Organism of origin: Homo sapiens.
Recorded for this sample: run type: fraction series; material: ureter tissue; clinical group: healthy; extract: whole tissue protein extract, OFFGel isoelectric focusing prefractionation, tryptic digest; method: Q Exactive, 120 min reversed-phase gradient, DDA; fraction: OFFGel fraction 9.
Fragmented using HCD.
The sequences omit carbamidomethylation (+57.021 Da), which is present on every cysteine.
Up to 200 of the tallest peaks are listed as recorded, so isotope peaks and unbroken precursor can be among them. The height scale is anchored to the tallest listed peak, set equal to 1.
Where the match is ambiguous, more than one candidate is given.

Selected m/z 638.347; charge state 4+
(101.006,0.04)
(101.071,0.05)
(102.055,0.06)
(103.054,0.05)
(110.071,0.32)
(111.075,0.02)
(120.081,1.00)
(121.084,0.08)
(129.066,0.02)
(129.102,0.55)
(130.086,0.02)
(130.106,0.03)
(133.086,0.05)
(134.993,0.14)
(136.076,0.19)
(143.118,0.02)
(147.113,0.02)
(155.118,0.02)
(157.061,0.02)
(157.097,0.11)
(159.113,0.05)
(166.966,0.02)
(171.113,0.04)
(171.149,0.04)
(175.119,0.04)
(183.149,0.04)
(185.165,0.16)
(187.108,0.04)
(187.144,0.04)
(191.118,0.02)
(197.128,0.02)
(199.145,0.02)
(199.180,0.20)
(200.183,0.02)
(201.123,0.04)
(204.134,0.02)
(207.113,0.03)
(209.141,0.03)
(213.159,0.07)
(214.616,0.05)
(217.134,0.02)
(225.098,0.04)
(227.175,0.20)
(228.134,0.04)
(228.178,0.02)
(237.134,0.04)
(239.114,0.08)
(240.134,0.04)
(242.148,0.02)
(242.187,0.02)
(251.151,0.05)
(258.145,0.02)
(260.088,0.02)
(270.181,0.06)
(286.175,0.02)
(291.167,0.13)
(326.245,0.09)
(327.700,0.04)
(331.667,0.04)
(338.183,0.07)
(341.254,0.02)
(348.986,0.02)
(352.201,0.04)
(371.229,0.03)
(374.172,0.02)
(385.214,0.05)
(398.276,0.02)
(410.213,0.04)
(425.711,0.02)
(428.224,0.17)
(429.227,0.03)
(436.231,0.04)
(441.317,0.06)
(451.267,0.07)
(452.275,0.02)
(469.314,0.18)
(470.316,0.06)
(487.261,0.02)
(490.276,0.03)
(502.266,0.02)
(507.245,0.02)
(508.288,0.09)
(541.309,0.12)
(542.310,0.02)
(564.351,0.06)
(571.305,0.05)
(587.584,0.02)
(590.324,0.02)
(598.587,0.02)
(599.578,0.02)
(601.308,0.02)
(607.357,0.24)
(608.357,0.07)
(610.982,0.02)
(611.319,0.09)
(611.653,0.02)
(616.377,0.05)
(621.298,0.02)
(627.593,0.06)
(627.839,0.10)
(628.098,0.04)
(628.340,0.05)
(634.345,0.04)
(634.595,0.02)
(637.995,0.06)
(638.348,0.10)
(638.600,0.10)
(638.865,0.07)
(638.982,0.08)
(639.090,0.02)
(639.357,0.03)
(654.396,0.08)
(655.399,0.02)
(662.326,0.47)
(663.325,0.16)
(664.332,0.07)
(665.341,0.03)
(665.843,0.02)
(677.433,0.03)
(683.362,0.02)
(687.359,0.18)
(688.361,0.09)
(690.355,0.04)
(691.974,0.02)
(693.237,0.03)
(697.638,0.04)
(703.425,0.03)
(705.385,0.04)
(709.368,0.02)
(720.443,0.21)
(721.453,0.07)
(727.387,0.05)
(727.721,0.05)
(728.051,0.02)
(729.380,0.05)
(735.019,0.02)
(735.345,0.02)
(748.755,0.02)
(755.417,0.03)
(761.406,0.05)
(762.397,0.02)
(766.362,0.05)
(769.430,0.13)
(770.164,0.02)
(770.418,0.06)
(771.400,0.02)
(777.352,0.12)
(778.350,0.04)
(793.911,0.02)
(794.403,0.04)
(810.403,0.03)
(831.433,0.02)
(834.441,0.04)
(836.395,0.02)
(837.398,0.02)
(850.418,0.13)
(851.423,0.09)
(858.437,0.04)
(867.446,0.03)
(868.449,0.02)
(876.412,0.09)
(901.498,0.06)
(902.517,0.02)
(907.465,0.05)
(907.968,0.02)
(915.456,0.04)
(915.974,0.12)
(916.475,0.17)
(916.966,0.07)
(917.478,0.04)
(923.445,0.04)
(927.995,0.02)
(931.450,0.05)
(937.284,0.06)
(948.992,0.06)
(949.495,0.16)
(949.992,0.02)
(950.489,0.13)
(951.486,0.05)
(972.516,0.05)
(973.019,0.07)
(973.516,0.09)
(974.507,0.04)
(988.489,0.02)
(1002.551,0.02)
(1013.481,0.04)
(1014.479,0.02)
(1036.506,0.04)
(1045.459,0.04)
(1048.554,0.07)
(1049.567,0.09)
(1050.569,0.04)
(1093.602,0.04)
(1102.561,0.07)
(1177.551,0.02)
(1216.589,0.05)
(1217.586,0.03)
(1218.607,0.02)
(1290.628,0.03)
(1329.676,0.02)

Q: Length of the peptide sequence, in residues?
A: Peptide length = 22 residues.

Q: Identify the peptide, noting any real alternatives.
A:
- (+43.01)-LITHVLPFEKINEGFDLLHSGK: firm

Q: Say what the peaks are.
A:
- 102.055: imm. E
- 110.071: imm. H
- 111.075: imm. H iso1
- 120.081: imm. F
- 121.084: imm. F iso1
- 129.102: a1
- 130.086: y1-NH3
- 130.106: a1 iso1
- 147.113: y1
- 157.097: b1
- 185.165: int(VL-CO)
- 187.108: y2-NH3
- 199.180: int(LL-CO)
- 200.183: int(LL-CO) iso1
- 204.134: y2
- 209.141: int(HV-CO)
- 213.159: int(VL)
- 214.616: y4²⁺
- 225.098: int(HS)
- 227.175: int(LL)
- 228.134: int(IN)
- 228.178: int(LL) iso1
- 237.134: int(HV)
- 239.114: int(TH)
- 240.134: int(EK-H2O)
- 242.187: a2
- 251.151: int(LH)
- 258.145: int(EK)
- 270.181: b2
- 291.167: y3
- 327.700: y6²⁺
- 338.183: int(THV)
- 352.201: int(ITH)
- 371.229: b3
- 374.172: int(PFE)
- 385.214: y7²⁺
- 410.213: y4-H2O
- 428.224: y4
- 429.227: y4 iso1
- 451.267: int(ITHV)
- 487.261: y9²⁺
- 490.276: b4-H2O
- 502.266: int(PFEK)
- 508.288: b4
- 541.309: y5
- 542.310: y5 iso1
- 607.357: b5
- 608.357: b5 iso1
- 610.982: y16³⁺
- 638.348: parent⁴⁺
- 638.600: parent⁴⁺ iso1
- 654.396: y6
- 655.399: y6 iso1
- 720.443: b6
- 721.453: b6 iso1
- 727.387: y19³⁺
- 727.721: y19³⁺ iso1
- 728.051: y19³⁺ iso2
- 769.430: y7
- 793.911: y14²⁺
- 858.437: y15-H2O²⁺
- 867.446: y15²⁺
- 907.465: y16-NH3²⁺
- 907.968: y16-NH3²⁺ iso1
- 915.974: y16²⁺
- 916.475: y16²⁺ iso1
- 948.992: b16²⁺
- 972.516: y17²⁺
- 973.019: y17²⁺ iso1
- 973.516: y17²⁺ iso2
- 1093.602: b9
- 1102.561: y10
- 1216.589: y11
- 1217.586: y11 iso1
- 1329.676: y12

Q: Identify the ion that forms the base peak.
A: The signal at m/z 120.081 is annotated imm. F: the immonium ion of phenylalanine.